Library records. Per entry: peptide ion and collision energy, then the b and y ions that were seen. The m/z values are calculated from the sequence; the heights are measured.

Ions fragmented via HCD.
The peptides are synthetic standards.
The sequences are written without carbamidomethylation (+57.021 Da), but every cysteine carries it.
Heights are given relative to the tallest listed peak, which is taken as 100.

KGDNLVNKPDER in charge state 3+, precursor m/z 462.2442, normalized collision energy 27
```text
175.119 (8) = y1
258.624 (23) = y4 2+
301.151 (3) = b3
304.162 (74) = y2
322.672 (8) = y5 2+
379.693 (8) = y6 2+
415.194 (8) = b4
419.188 (5) = y3
429.227 (5) = y7 2+
516.241 (100) = y4
528.278 (31) = b5
541.285 (28) = b10 2+
542.791 (8) = y9 2+
600.304 (5) = y10 2+
627.346 (21) = b6
628.815 (51) = y11 2+
644.336 (10) = y5
741.389 (13) = b7
758.379 (28) = y6
857.448 (5) = y7
869.484 (3) = b8
```

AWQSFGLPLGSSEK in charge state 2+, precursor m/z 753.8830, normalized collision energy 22
```text
147.113 (2) = y1
258.124 (36) = b2
276.155 (2) = y2
363.187 (5) = y3
386.182 (31) = b3
450.219 (3) = y4
473.214 (16) = b4
507.241 (10) = y5
620.283 (13) = b5
625.325 (53) = y12 2+
677.304 (8) = b6
717.378 (100) = y7
718.364 (27) = y13 2+
790.388 (31) = b7
830.462 (15) = y8
887.483 (87) = y9
1000.525 (4) = b9
1034.552 (27) = y10
1057.547 (1) = b10
1121.584 (59) = y11
1144.579 (2) = b11
1231.611 (2) = b12
1249.642 (18) = y12
```

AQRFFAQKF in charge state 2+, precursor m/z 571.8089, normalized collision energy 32
```text
166.086 (7) = y1
200.103 (7) = b2
294.181 (30) = y2
325.674 (2) = b5 2+
356.204 (8) = b3
361.193 (3) = b6 2+
422.240 (2) = y3
425.222 (2) = b7 2+
489.269 (2) = b8 2+
493.277 (3) = y4
503.272 (7) = b4
640.345 (1) = y5
650.341 (27) = b5
721.378 (58) = b6
787.414 (1) = y6
849.437 (100) = b7
943.515 (3) = y7
977.532 (6) = b8
```

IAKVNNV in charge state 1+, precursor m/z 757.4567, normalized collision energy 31
```text
185.128 (6) = b2
232.129 (12) = y2
313.223 (35) = b3
346.172 (9) = y3
412.292 (100) = b4
445.241 (8) = y4
526.335 (16) = b5
573.336 (45) = y5
640.378 (18) = b6
644.373 (11) = y6
```

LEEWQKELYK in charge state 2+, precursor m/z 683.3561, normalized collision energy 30
```text
147.113 (60) = y1
243.134 (100) = b2
310.176 (67) = y2
372.177 (40) = b3
423.260 (27) = y3
497.771 (27) = y7 2+
552.303 (20) = y4
562.293 (60) = y8 2+
626.814 (47) = y9 2+
680.398 (47) = y5
808.456 (33) = y6
814.409 (13) = b6
943.452 (33) = b7
994.536 (60) = y7
1056.536 (40) = b8
1123.578 (60) = y8
1219.599 (13) = b9
```

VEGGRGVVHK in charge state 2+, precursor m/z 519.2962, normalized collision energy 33
```text
147.113 (28) = y1
229.118 (10) = b2
284.172 (32) = y2
383.240 (3) = y3
405.241 (16) = y8 2+
446.243 (25) = b9 2+
469.762 (12) = y9 2+
499.262 (3) = b5
556.284 (3) = b6
655.352 (22) = b7
754.421 (100) = b8
809.474 (20) = y8
891.480 (46) = b9
938.517 (14) = y9
```

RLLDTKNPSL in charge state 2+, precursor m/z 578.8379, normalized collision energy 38
```text
132.102 (7) = y1
219.134 (29) = y2
270.192 (5) = b2
316.187 (65) = y3
364.227 (4) = b6 2+
383.277 (10) = b3
421.248 (22) = b7 2+
430.230 (4) = y4
469.775 (5) = b8 2+
498.303 (100) = b4
513.291 (3) = b9 2+
599.351 (34) = b5
727.446 (63) = b6
841.489 (84) = b7
```

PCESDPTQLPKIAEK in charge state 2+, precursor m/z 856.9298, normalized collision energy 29
```text
147.113 (6) = y1
258.091 (46) = b2
276.155 (6) = y2
347.193 (24) = y3
387.133 (27) = b3
460.277 (10) = y4
474.165 (13) = b4
562.837 (5) = y10 2+
588.372 (4) = y5
589.192 (100) = b5
663.867 (2) = y12 2+
683.837 (5) = b12 2+
685.424 (65) = y6
719.356 (4) = b13 2+
728.388 (3) = y13 2+
783.877 (5) = b14 2+
787.293 (2) = b7
798.508 (18) = y7
808.403 (20) = y14 2+
915.351 (12) = b8
926.567 (5) = y8
1027.615 (4) = y9
1028.435 (22) = b9
1124.667 (99) = y10
1239.694 (11) = y11
1253.583 (3) = b11
1326.726 (16) = y12
1366.667 (7) = b12
1455.769 (17) = y13
1566.747 (1) = b14
1615.800 (3) = y14
```

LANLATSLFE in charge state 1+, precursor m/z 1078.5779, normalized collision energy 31
```text
148.060 (1) = y1
185.128 (13) = b2
295.129 (24) = y2
299.171 (100) = b3
408.213 (8) = y3
412.255 (34) = b4
483.293 (28) = b5
584.340 (10) = b6
596.293 (2) = y5
667.330 (2) = y6
671.372 (14) = b7
784.456 (7) = b8
931.525 (3) = b9
```

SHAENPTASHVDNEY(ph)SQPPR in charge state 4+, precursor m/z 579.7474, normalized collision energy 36
```text
175.119 (32) = y1
185.116 (16) = y3 2+
225.098 (67) = b2
272.172 (23) = y2
296.135 (29) = b3
369.224 (100) = y3
425.178 (17) = b4
497.283 (11) = y4
516.728 (4) = b10 2+
539.221 (40) = b5
584.315 (41) = y5
623.776 (8) = b12 2+
680.797 (7) = b13 2+
682.273 (4) = b18 3+
711.296 (3) = y11 2+
737.321 (6) = b7
745.319 (26) = b14 2+
790.331 (7) = y13 2+
808.358 (5) = b8
827.345 (6) = y6
895.390 (3) = b9
1070.430 (3) = y8
1185.457 (4) = y9
```

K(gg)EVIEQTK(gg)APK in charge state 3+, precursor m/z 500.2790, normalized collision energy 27
```text
147.113 (14) = y1
244.166 (63) = y2
315.203 (42) = y3
329.698 (16) = y5 2+
357.195 (5) = b5 2+
372.188 (21) = b2
393.727 (13) = y6 2+
458.248 (7) = y7 2+
471.256 (100) = b3
514.790 (8) = y8 2+
557.341 (69) = y4
584.340 (84) = b4
658.388 (98) = y5
713.383 (64) = b5
786.447 (41) = y6
841.441 (26) = b6
915.489 (24) = y7
942.489 (8) = b7
```

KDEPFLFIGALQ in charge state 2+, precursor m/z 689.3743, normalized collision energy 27
```text
147.076 (100) = y1
244.129 (9) = b2
260.160 (38) = y2
373.172 (8) = b3
388.219 (10) = y4
501.303 (11) = y5
524.279 (11) = b9 2+
559.798 (11) = b10 2+
616.340 (4) = b11 2+
617.293 (5) = b5
648.372 (13) = y6
730.377 (16) = b6
877.445 (18) = b7
990.529 (20) = b8
1005.577 (5) = y9
1047.551 (11) = b9
1118.588 (36) = b10
1231.672 (33) = b11
```